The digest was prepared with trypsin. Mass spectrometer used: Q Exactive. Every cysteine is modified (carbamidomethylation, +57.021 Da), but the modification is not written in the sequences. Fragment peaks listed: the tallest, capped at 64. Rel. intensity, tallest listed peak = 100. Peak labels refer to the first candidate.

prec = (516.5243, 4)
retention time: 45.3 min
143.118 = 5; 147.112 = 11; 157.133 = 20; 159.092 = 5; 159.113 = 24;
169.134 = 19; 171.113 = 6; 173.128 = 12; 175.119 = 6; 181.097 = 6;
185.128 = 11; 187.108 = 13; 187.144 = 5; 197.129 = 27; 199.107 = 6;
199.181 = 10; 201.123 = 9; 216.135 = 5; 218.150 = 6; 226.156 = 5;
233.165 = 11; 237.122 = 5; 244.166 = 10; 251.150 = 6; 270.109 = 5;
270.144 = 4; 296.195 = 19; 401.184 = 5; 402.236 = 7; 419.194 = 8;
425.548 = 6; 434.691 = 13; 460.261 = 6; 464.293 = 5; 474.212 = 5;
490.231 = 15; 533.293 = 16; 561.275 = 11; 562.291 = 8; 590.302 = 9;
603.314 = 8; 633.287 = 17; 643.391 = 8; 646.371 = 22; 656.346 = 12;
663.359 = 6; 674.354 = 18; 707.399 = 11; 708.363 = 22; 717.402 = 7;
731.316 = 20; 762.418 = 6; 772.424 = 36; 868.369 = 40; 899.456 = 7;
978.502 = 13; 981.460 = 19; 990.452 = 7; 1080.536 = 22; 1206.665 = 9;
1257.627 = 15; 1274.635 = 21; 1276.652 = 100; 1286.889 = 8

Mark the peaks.
147.112 y1, 218.150 y2, 731.316 y6, 868.369 y7, 434.691 y7 2+, 981.460 y8, 1080.536 y9, 590.302 y10 2+, 1276.652 y11, 603.314 y16 3+, 185.128 b2, 674.354 b7, 717.402 b14 2+, 201.123 y2-NH3, 656.346 b7-H2O, 157.133 a2, 270.144 int. APT, 296.195 int. PVV, 419.194 int. PTYG

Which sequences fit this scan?
AIAPTYGIPVVLHTDHCAK
Posterior probability: 99%
Not ruled out: nothing close

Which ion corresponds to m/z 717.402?
The peak at m/z 717.402 is b14 2+: the first 14 residues (AIAPTYGIPVVLHT), charge 2+.

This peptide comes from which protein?
Fructose-bisphosphate aldolase (FBA1, Q9URB4), residues 95 to 113.

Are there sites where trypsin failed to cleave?
Missed cleavages: none.